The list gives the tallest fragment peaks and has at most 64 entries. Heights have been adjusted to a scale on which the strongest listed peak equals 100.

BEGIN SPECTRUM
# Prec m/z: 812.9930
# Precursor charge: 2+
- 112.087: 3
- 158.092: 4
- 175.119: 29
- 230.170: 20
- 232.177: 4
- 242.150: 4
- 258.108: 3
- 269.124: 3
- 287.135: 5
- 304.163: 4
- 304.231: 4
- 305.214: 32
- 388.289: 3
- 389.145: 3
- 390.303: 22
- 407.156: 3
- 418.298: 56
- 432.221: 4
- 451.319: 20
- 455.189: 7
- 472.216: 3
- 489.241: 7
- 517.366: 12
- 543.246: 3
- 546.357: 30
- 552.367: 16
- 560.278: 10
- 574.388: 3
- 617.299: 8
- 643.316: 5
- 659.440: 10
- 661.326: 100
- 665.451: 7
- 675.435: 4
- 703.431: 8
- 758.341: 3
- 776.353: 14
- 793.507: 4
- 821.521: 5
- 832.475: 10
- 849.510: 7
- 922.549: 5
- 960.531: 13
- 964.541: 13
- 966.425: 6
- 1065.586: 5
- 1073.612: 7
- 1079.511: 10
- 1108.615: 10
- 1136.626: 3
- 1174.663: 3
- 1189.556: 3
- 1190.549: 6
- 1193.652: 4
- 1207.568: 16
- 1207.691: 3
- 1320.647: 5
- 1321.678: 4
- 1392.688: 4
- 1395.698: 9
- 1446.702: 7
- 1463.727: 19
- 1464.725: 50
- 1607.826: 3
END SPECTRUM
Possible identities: {"(tmtpro)-LVGEEQLTK(tmtpro)": "99%"}
Molecular formula: C60[13C]14H127N13[15N]4O22 | Matched intensity: 33% | Backbone bonds with an ion: 8 of 8 | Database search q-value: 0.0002 | Protein match: Ataxin-10 (Atxn10, P28658) | Residues: 254-262 | Taxon: Mus musculus | Observed mass: 1623.971 Da | Order not shown by the fragments: none
Peak assignments:
mz,ion
305.214,intact tag
390.303,a1
418.298,b1
451.319,y1
517.366,b2
552.367,y2
574.388,b3
665.451,y3
675.435,a4
703.431,b4
793.507,y4
832.475,b5
922.549,y5
960.531,b6
1073.612,b7
1108.615,y7
1174.663,b8
1207.691,y8

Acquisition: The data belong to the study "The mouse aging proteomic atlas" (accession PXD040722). Sampled organism(s): Mus musculus. Experimental condition: strain: C57BL/6J; genotype: wild type; mixed in run: ages 6, 15, 24 and 30 months. The peptides come from proteins digested with trypsin. Measured on Orbitrap Fusion Lumos.